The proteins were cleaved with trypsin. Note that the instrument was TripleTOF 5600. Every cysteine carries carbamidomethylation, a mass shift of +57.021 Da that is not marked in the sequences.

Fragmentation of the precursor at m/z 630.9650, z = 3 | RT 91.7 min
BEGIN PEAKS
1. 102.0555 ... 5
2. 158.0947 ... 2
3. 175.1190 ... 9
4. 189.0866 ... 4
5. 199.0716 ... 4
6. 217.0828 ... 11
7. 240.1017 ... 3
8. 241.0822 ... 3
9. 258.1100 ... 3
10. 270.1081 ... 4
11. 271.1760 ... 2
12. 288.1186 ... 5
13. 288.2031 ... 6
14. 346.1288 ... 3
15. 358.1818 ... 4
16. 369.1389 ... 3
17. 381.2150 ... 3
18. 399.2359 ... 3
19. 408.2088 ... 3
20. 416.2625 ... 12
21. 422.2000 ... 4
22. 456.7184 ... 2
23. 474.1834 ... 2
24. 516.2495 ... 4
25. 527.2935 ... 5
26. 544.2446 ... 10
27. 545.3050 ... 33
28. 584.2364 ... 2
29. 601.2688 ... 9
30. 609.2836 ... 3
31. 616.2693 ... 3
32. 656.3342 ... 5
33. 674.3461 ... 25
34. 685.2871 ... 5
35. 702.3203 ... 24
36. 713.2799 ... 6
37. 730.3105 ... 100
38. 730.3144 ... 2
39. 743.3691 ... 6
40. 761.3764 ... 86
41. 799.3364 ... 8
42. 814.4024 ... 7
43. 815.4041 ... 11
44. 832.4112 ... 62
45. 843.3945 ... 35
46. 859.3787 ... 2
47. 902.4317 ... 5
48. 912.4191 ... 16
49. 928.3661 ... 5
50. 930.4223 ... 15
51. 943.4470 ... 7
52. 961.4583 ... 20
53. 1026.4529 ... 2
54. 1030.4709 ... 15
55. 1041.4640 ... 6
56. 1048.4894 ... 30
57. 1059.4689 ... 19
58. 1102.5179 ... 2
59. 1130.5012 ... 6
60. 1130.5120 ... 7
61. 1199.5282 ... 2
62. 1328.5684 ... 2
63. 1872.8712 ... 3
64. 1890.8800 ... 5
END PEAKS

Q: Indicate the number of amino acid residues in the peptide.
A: Residues: 17.

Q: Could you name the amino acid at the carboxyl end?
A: R, arginine.

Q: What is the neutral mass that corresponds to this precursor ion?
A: 1889.873 Da [(m/z − 1.00728) × 3].

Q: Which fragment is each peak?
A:
- immonium E, 102.0555
- y_1-NH3, 158.0947
- y_1, 175.1190
- int(SE-CO), 189.0866
- int(SE-H2O), 199.0716
- int(SE), 217.0828
- int(EQ), 258.1100
- int(SEA-H2O), 270.1081
- y_2-NH3, 271.1760
- int(SEA), 288.1186
- y_2, 288.2031
- b_3, 358.1818
- y_3-NH3, 399.2359
- y_3, 416.2625
- b_8^2+, 422.2000
- b_9-H2O^2+, 456.7184
- int(SEEQ), 474.1834
- a_5, 516.2495
- y_4-H2O, 527.2935
- b_5, 544.2446
- y_4, 545.3050
- b_6-NH3, 584.2364
- b_6, 601.2688
- y_5-H2O, 656.3342
- y_5, 674.3461
- a_7, 702.3203
- b_7-NH3, 713.2799
- b_7, 730.3105
- y_6-H2O, 743.3691
- y_6, 761.3764
- y_7-H2O, 814.4024
- a_8, 815.4041
- y_7, 832.4112
- b_8, 843.3945
- a_9, 902.4317
- b_9-H2O, 912.4191
- b_9, 930.4223
- y_8-H2O, 943.4470
- y_8, 961.4583
- y_9-H2O, 1030.4709
- b_10-H2O, 1041.4640
- y_9, 1048.4894
- b_10, 1059.4689
- a_11, 1102.5179
- b_11, 1130.5120
- b_12-H2O, 1199.5282
- b_13-H2O, 1328.5684
- precursor, 1890.8800

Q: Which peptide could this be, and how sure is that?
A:
#1 NSRGEGEISEASEEQIR (prob. 0.99)

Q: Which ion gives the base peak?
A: For m/z 730.3105, the assignment is b_7: the first 7 residues (NSRGEGE), charge 1+.

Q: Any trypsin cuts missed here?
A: 1; cleavage was missed after R3.

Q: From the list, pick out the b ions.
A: b3, b5, b6, b7, b8, b9, b10 and b11.

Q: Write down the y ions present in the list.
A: y1, y2, y3, y4, y5, y6, y7, y8 and y9.